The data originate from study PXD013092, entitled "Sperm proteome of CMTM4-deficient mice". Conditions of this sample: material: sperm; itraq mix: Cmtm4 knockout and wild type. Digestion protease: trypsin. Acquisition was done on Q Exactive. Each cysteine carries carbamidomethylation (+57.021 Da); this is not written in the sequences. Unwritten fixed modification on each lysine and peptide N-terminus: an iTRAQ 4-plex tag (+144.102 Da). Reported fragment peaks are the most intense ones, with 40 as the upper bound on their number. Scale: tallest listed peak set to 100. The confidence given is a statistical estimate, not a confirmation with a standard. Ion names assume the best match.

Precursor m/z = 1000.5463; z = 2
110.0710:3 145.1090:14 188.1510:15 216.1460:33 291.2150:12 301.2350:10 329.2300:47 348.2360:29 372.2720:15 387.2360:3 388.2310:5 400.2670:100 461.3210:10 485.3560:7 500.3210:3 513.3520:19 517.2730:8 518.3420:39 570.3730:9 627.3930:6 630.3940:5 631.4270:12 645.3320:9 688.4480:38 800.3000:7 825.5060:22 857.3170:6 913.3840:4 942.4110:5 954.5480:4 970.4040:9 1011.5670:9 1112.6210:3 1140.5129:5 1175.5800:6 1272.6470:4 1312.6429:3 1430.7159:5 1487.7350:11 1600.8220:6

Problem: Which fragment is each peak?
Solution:
mz,ion
400.2670,b3
329.2300,b2
518.3420,y4
688.4480,y6
216.1460,b1
348.2360,y2
825.5060,y7
513.3520,b4
188.1510,a1
372.2720,a3
145.1090,intact tag
291.2150,y1
631.4270,y5
1487.7350,y14
301.2350,a2
461.3210,y3
570.3730,b5
1011.5670,y9
485.3560,a4
627.3930,b6
1175.5800,b11
1600.8220,y15
1430.7159,y13
954.5480,y8
1272.6470,y11
1312.6429,b12
110.0710,immonium H
1112.6210,y10

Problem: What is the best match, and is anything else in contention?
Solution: ALALGGTCTGEHGIGLGK
Estimated probability: 99%

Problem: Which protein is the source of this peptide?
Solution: Probable D-lactate dehydrogenase, mitochondrial (Ldhd, Q7TNG8), residues 432 to 449.

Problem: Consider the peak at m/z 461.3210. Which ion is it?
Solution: What appears at m/z 461.3210 is y3, namely the last 3 residues (LGK), charge 1+.